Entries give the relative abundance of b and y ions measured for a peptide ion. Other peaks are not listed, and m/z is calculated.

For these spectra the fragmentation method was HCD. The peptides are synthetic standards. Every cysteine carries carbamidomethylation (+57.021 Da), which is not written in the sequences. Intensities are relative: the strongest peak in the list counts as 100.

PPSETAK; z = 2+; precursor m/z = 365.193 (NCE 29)
147.113 20 y1
195.113 2 b2
218.150 6 y2
282.145 2 b3
316.666 34 y6²⁺
319.198 15 y3
411.187 7 b4
448.240 6 y4
512.235 8 b5
535.272 28 y5
583.272 5 b6
632.325 100 y6

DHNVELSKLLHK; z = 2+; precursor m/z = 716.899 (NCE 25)
147.113 36 y1
253.093 75 b2
284.172 39 y2
367.136 21 b3
397.256 12 y3
466.204 29 b4
595.247 17 b5
643.846 49 b11²⁺
659.385 100 y11²⁺
708.331 69 b6
725.467 11 y6
838.551 20 y7
967.594 33 y8
1066.662 35 y9
1149.626 27 b10
1180.705 41 y10
1286.685 11 b11

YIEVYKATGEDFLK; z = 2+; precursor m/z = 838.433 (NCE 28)
147.113 27 y1
260.197 20 y2
277.155 64 b2
406.197 100 b3
407.265 22 y3
504.772 7 y9²⁺
505.266 38 b4
522.292 13 y4
577.790 1 b10²⁺
586.303 11 y10²⁺
635.304 9 b11²⁺
635.838 19 y11²⁺
651.335 4 y5
668.329 11 b5
700.359 65 y12²⁺
708.356 21 y6
708.838 2 b12²⁺
756.901 21 y13²⁺
796.424 4 b6
809.404 38 y7
867.461 15 b7
880.441 78 y8
968.509 8 b8
1008.536 56 y9
1154.573 5 b10
1171.599 80 y10
1269.600 19 b11
1270.668 29 y11
1399.710 36 y12
1416.668 9 b12
1512.794 2 y13
1529.752 7 b13

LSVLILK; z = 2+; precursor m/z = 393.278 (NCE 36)
147.113 39 y1
201.123 14 b2
260.197 61 y2
300.192 100 b3
373.281 21 y3
413.276 19 b4
486.365 17 y4
526.360 1 b5
585.433 7 y5
672.465 14 y6

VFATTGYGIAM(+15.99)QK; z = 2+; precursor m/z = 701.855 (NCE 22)
147.113 13 y1
247.144 84 b2
318.181 37 b3
419.229 11 b4
422.207 11 y3
493.244 41 y4
578.787 31 y11²⁺
652.321 28 y12²⁺
663.349 49 y6
826.413 50 y7
883.434 100 y8
984.482 60 y9
1085.530 63 y10
1156.567 90 y11

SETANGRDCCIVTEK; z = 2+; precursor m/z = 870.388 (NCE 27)
147.113 27 y1
217.082 13 b2
276.155 17 y2
318.130 10 b3
377.203 100 y3
476.271 35 y4
576.214 17 b10²⁺
632.756 12 b11²⁺
732.814 20 b13²⁺
762.351 38 y13²⁺
1151.420 22 b10
1264.505 28 b11
1363.573 66 b12
1464.621 33 b13
1593.663 22 b14

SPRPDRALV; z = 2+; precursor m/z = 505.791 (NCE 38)
118.086 10 y1
185.092 7 b2
231.170 9 y2
335.698 2 y6²⁺
341.193 19 b3
355.191 31 b6²⁺
390.709 9 b7²⁺
413.748 4 y7²⁺
438.246 1 b4
447.251 10 b8²⁺
458.309 26 y4
462.275 13 y8²⁺
553.273 24 b5
573.336 4 y5
670.388 100 y6

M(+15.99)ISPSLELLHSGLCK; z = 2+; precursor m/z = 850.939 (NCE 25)
147.113 6 y1
261.127 51 b2
307.143 10 y2
348.159 57 b3
477.249 6 y4
564.281 16 y5
645.328 2 b6
677.363 61 y12²⁺
701.340 23 y6
720.879 95 y13²⁺
774.370 4 b7
814.424 14 y7
887.454 7 b8
927.508 12 y8
1000.538 7 b9
1056.551 17 y9
1137.597 7 b10
1169.635 9 y10
1256.667 7 y11
1353.719 100 y12
1394.735 7 b13
1440.752 42 y13

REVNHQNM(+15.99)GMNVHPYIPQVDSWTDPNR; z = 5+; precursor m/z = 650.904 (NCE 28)
175.119 9 y1
193.611 3 y3²⁺
289.162 2 y2
318.664 2 b5²⁺
382.694 7 b6²⁺
386.215 74 y3
394.688 5 y6²⁺
438.204 3 y7²⁺
439.715 3 b7²⁺
499.262 3 b4
501.242 23 y4
513.233 3 b8²⁺
521.902 6 b13³⁺
545.252 2 y9²⁺
602.289 66 y5
608.607 22 b15³⁺
609.281 13 y10²⁺
636.321 9 b5
646.302 100 b16³⁺
664.285 3 b11²⁺
678.653 7 b17³⁺
713.819 6 b12²⁺
754.362 5 b19³⁺
782.349 21 b13²⁺
788.369 14 y6
792.704 13 b20³⁺
821.715 4 b21³⁺
875.401 20 y7
912.407 5 b15²⁺
968.949 31 b16²⁺
990.428 14 y8
1081.505 8 b18²⁺

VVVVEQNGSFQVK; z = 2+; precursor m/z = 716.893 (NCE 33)
147.113 12 y1
199.144 100 b2
246.181 7 y2
298.213 45 b3
374.240 7 y3
397.281 6 b4
454.235 1 y8²⁺
521.308 9 y4
526.324 2 b5
568.291 1 y10²⁺
608.340 5 y5
617.825 1 y11²⁺
654.382 1 b6
665.362 16 y6
768.425 1 b7
779.405 20 y7
907.463 15 y8
1036.506 35 y9
1135.574 29 y10
1234.643 19 y11

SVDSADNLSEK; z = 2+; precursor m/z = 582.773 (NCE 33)
147.113 24 y1
187.108 33 b2
302.135 11 b3
363.187 7 y3
476.271 4 y4
590.314 8 y5
705.341 21 y6
776.378 17 y7
863.411 23 y8
978.437 100 y9